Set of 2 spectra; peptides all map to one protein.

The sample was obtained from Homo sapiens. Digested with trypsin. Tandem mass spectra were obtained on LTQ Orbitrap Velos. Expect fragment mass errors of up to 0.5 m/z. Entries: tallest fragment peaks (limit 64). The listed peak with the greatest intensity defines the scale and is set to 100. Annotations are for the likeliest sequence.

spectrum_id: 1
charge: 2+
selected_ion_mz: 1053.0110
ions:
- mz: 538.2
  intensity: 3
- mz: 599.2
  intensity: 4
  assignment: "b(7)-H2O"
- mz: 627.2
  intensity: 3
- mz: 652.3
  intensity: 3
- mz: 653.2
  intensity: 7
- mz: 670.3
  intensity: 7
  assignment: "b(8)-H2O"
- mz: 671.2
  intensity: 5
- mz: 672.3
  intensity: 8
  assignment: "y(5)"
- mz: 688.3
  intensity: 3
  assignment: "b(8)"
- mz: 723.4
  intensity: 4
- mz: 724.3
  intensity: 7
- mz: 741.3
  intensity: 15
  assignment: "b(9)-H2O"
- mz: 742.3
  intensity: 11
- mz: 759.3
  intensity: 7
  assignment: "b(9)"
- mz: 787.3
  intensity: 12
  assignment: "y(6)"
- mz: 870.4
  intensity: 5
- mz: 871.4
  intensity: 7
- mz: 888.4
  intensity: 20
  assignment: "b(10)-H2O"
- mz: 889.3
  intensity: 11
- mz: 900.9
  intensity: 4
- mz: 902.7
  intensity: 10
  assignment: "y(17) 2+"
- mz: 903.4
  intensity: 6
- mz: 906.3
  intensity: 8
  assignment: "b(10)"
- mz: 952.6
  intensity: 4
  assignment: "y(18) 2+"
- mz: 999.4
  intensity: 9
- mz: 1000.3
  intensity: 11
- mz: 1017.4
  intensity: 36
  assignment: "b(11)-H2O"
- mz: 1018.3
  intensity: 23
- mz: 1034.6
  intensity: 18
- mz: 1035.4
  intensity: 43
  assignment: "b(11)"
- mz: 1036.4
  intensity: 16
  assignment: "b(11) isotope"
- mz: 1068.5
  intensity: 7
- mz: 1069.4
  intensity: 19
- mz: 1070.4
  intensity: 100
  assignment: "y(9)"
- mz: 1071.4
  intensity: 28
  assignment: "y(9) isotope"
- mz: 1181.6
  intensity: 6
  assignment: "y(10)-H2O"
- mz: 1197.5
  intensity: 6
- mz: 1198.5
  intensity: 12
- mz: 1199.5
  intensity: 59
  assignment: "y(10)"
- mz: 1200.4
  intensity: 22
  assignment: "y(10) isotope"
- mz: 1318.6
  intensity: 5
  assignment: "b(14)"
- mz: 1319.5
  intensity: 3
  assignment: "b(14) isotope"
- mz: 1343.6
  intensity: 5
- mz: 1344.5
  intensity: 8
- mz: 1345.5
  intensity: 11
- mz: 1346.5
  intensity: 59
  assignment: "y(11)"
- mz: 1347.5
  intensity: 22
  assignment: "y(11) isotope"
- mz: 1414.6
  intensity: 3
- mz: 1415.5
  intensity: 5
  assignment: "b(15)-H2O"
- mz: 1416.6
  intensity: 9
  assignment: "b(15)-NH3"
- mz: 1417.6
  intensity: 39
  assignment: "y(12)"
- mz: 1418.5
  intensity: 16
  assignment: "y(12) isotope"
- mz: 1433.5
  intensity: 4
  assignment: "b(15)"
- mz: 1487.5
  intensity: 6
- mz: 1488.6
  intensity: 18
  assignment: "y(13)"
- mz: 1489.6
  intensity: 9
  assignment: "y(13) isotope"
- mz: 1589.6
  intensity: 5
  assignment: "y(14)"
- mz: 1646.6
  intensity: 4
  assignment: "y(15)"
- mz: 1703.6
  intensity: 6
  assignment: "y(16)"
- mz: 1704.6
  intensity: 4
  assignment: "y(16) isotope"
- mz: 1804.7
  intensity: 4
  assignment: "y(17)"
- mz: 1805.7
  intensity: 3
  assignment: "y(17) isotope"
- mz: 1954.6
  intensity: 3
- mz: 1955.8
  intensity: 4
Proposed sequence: NSVTGGTAAFEPSVDYC[+57.0215]VVK[+4.0251] - secure

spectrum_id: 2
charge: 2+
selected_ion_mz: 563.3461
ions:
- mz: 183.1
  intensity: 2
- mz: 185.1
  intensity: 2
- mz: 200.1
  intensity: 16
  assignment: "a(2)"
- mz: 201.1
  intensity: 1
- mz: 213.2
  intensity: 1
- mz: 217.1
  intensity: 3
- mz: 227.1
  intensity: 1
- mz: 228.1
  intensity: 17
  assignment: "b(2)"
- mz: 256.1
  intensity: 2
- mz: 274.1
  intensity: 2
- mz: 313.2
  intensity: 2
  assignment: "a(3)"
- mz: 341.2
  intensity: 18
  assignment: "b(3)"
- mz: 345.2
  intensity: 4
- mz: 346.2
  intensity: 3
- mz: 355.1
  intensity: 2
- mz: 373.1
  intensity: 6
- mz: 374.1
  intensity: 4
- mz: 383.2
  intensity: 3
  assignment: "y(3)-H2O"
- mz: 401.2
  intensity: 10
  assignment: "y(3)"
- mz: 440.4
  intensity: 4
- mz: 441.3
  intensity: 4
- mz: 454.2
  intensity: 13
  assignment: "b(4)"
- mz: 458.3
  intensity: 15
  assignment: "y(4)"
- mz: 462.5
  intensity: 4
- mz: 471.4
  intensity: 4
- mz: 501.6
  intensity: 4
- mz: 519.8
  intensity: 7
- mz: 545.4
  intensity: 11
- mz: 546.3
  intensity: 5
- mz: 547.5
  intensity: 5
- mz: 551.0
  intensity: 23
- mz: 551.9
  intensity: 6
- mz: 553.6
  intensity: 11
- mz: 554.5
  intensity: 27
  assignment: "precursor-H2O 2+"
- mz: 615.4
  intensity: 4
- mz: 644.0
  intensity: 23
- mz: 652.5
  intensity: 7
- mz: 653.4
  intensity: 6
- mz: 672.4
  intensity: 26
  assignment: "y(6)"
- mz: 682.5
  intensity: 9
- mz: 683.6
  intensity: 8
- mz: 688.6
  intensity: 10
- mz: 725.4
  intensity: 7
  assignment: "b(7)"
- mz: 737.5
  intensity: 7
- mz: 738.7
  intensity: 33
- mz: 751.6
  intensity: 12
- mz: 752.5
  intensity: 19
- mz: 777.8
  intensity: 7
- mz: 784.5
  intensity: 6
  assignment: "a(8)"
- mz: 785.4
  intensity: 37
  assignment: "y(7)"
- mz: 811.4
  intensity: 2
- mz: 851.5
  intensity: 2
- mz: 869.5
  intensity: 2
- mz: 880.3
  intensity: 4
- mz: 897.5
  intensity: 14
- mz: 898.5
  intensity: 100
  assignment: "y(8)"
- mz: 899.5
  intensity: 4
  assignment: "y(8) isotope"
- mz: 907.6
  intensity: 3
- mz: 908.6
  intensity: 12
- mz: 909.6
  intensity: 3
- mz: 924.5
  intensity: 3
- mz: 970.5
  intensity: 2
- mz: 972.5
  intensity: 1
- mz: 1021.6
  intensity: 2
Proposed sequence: NILLTIGSYK[+4.0251] - probable

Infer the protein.
Multifunctional protein CAD (CAD, P27708).